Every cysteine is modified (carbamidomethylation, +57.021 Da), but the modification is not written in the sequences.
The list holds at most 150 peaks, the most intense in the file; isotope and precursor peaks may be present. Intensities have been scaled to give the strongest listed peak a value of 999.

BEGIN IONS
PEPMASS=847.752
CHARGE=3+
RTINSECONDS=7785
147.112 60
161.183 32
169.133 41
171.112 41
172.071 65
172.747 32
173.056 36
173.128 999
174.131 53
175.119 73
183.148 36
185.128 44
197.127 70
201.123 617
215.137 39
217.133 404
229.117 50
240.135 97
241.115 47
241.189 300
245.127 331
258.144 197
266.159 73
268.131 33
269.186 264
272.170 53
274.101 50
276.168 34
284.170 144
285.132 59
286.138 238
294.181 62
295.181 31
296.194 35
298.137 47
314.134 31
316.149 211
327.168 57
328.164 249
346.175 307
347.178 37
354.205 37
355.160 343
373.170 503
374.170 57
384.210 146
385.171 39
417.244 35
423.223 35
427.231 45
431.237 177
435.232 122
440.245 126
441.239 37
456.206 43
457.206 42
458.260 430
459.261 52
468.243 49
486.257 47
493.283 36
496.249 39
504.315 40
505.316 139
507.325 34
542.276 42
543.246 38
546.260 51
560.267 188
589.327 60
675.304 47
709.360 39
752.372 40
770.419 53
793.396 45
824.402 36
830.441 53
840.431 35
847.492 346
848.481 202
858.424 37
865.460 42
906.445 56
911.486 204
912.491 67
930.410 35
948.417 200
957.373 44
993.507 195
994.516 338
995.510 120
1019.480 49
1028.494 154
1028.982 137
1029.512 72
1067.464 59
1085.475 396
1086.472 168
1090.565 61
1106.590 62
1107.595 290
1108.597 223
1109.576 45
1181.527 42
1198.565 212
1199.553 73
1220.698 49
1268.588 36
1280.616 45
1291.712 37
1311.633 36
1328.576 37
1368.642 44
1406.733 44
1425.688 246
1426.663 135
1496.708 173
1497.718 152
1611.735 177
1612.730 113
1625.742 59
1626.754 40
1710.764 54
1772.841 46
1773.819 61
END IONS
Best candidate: SLDGIPFTVDAGGLIHCIEDFHK [almost certain]
Mods: only the fixed ones | Elemental formula: C114H173N29O35S | Calculated monoisotopic mass: 2540.2370 Da | Cleavages seen: 18 of 22 | Species: Homo sapiens
Peak assignments:
  147.11 y1 +K
  284.17 y2 +H
  431.24 y3 +F
  546.26 y4 +D
  675.30 y5 +E
  948.42 y7 +CI
  1085.48 y8 +H
  543.25 y8 2+
  1198.57 y9 +I
  1311.63 y10 +L
  1368.64 y11 +G
  1425.69 y12 +G
  1496.71 y13 +A
  1611.74 y14 +D
  906.45 y16 2+ +TV
  1028.49 y18 2+ +PF
  201.12 b2 +SL
  316.15 b3 +D
  373.17 b4 +G
  486.26 b5 +I
  266.16 y2-H2O
  930.41 y7-H2O
  1067.46 y8-H2O
  1181.53 y9-NH3
  1019.48 y18-H2O 2+
  298.14 b3-H2O
  355.16 b4-H2O
  468.24 b5-H2O
  173.13 a2
  458.26 a5
  171.11 int(GI)
  173.06 int(DG)
  217.13 int(PF-CO)
  229.12 int(LD)
  245.13 int(PF)
  285.13 int(FH)
  286.14 int(LDG)
  328.16 int(PFT-H2O)
  346.18 int(PFT)
  560.27 int(PFTVD)
  174.13 a2 13C
  347.18 int(PFT) 13C
  374.17 b4 13C
  459.26 a5 13C
  1086.47 y8 13C
  1497.72 y13 13C
  1612.73 y14 13C

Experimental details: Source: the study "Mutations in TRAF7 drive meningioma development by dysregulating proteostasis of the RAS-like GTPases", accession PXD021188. The sample analysed here came from Homo sapiens. Conditions of this sample: material: primary meningeal cells; extract: tryptic digest, total proteome. Protease: trypsin. Run on Q Exactive HF.